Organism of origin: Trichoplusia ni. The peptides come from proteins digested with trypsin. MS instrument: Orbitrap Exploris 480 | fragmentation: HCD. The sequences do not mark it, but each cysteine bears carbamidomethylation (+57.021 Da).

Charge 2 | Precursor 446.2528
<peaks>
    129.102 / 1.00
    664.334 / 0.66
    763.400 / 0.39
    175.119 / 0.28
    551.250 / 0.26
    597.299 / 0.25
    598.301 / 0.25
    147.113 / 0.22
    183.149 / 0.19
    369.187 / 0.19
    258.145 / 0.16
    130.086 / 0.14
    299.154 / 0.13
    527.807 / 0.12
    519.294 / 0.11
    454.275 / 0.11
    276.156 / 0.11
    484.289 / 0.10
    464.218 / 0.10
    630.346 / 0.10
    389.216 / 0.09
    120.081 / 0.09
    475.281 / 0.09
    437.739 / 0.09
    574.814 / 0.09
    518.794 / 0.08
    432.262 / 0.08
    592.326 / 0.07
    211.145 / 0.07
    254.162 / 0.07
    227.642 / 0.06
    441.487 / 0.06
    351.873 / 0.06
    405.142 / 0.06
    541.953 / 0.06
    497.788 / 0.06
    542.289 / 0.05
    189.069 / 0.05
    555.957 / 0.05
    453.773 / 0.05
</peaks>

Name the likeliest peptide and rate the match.
KVLSGMEK (almost certain, 99%)

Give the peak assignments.
129.102 y1-H2O, 130.086 y1-NH3, 147.113 y1, 211.145 b2-NH3, 258.145 y2-H2O, 276.156 y2, 405.142 internal SGME, 437.739 parent-NH3 2+, 464.218 y4, 551.250 y5, 664.334 y6, 763.400 y7